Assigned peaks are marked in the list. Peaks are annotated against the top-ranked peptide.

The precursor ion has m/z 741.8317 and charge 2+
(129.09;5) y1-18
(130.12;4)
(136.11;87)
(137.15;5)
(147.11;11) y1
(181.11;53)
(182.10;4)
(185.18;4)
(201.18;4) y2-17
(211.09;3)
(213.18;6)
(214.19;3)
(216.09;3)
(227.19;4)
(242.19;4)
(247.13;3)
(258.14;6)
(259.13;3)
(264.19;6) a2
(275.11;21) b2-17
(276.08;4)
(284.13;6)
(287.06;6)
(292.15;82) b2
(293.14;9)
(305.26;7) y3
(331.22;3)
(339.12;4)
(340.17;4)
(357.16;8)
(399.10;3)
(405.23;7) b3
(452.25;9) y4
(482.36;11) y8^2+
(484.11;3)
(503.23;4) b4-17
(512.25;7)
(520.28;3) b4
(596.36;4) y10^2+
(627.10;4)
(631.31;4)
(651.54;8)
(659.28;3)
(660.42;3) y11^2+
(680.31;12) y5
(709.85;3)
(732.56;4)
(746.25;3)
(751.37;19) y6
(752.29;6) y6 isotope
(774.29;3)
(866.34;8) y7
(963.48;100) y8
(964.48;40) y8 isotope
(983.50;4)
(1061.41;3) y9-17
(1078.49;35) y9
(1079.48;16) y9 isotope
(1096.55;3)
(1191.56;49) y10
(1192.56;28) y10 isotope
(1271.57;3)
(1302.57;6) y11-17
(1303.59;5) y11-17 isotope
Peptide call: YQIDPDAC(nem)FSAK
Reliability: 99%
Modified residues: N-ethylmaleimide on C8 | Elemental formula: C66H95N15O22S | Theoretical neutral mass: 1481.6497 Da | Matched intensity: 63% | Bond coverage: 10 of 11 | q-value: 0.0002 | Species: Homo sapiens | Measured neutral mass: 1481.649 Da

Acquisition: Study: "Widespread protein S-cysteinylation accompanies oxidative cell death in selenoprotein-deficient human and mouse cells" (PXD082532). Species in the dataset: Homo sapiens and Mus musculus. In situ TCA precipitation, lysis with NEM thiol blocking, acetone re-precipitation, in-gel trypsin digestion; C18 nanoLC 130-min gradient, Orbitrap Fusion Lumos with FAIMS (-40/-55/-70 V), DDA with HCD and ion-trap MS2. The digestion used trypsin. For these measurements the instrument was Orbitrap Fusion Lumos and fragmentation was done by HCD. Fragments were measured at unit resolution, so match them within 0.5 m/z.